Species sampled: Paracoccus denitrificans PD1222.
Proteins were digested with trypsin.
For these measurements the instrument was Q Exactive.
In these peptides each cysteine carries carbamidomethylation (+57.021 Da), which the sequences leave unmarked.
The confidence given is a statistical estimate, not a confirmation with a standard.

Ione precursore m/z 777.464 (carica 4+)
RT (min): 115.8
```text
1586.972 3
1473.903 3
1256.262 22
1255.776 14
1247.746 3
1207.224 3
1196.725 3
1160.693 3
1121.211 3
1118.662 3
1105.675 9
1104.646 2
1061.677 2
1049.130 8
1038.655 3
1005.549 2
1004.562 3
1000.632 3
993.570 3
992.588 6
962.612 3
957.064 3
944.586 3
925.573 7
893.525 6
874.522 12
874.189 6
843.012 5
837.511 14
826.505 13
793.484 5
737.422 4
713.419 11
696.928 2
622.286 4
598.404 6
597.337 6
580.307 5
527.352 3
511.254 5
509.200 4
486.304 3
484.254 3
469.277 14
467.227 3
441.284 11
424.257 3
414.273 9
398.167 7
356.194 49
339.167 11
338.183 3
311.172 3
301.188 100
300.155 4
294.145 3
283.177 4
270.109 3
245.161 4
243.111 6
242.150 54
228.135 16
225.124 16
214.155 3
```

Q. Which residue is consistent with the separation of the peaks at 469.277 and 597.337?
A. The peaks are 128.060 apart, matching glutamine (Q) with residue mass 128.059.

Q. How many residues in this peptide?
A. The peptide has 29 residues.

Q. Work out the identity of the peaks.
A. a2 at 214.155, b2-NH3 at 225.124, NI internal at 228.135, b2 at 242.150, QN internal at 243.111, PGD internal at 270.109, y3-H2O at 283.177, LDA internal at 300.155, y3 at 301.188, b3-H2O at 338.183, b3-NH3 at 339.167, b3 at 356.194, QPGD internal at 398.167, y4 at 414.273, a4 at 441.284, b4 at 469.277, QNIQ internal at 484.254, PGDQI internal at 511.254, y5 at 527.352, b5-NH3 at 580.307, b5 at 597.337, y14 2+ at 696.928, y7 at 713.419, y8 at 826.505, y24 3+ at 837.511, y9 at 925.573, y19 2+ at 1000.632, y10 at 1038.655, y21 2+ at 1121.211, y12 at 1196.725, y23 2+ at 1207.224, y24 2+ at 1255.776

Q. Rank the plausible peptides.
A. LQNIQPGDQIILRPKPVGTLVLDALLPGK (prob. 0.99)